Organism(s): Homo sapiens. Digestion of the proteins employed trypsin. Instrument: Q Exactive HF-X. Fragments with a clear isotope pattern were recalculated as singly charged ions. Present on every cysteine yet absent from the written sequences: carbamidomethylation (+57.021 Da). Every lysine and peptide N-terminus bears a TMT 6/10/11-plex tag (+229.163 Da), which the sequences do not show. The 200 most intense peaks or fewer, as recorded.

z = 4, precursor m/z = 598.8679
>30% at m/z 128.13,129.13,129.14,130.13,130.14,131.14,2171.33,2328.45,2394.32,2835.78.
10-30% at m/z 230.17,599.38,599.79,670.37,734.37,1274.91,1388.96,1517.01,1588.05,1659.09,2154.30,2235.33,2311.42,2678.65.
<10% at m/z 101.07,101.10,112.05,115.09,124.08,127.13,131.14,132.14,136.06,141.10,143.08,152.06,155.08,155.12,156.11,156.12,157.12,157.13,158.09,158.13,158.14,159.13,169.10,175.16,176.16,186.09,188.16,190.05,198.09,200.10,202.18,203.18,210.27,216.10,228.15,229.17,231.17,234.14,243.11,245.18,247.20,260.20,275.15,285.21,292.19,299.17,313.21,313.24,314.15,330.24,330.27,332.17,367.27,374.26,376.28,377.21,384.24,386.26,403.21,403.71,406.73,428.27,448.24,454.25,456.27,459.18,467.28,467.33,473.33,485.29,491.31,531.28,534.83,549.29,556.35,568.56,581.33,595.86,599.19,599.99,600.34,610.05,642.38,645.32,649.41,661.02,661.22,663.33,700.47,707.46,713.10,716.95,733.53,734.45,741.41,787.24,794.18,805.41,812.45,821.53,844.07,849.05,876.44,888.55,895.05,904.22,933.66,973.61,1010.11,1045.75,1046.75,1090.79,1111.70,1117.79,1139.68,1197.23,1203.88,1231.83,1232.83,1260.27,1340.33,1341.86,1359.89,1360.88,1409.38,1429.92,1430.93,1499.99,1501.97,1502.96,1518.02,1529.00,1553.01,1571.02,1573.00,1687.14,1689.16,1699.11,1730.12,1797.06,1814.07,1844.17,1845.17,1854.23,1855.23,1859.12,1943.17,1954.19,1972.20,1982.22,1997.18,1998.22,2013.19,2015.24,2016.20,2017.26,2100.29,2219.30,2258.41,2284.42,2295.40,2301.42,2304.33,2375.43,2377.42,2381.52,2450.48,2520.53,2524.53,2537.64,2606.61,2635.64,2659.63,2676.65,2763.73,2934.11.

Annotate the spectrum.
376.28 [y1]; 733.53 [y2]; 367.27 [y2++]; 245.18 [y2+++]; 1090.79 [y3]; 1203.88 [y4]; 1274.91 [y5]; 1388.96 [y6]; 1517.01 [y7]; 1588.05 [y8]; 1659.09 [y9]; 1730.12 [y10]; 1844.17 [y11]; 377.21 [b1]; 448.24 [b2]; 549.29 [b3]; 663.33 [b4]; 734.37 [b5]; 805.41 [b6]; 876.44 [b7]; 1499.99 [y7-NH3]; 1571.02 [y8-NH3]; 821.53 [y9-NH3++]; 384.24 [b2-CH4SO]; 485.29 [b3-CH4SO]; 531.28 [b3-H2O]; 645.32 [b4-H2O]; 670.37 [b5-CH4SO]; 741.41 [b6-CH4SO]; 812.45 [b7-CH4SO]; 101.07 [immonium Q]; 230.17 [tag ion]; 127.13 [tag reporter]; 128.13 [tag reporter]; 129.13 [tag reporter]; 129.14 [tag reporter]; 130.13 [tag reporter]; 130.14 [tag reporter]; 131.14 [tag reporter]; 131.14 [tag reporter]; 132.14 [tag reporter iso1]; 231.17 [tag ion iso1]; 1518.02 [y7 iso1]; 1845.17 [y11 iso1]

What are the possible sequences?
1. M(+15.99)ATNAAAQNAIKKK | 0.99

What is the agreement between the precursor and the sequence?
That is an error of -0.8 ppm, since the calculated m/z is 598.8684.

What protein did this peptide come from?
Talin-1 (TLN1, Q9Y490), residues 899 to 912.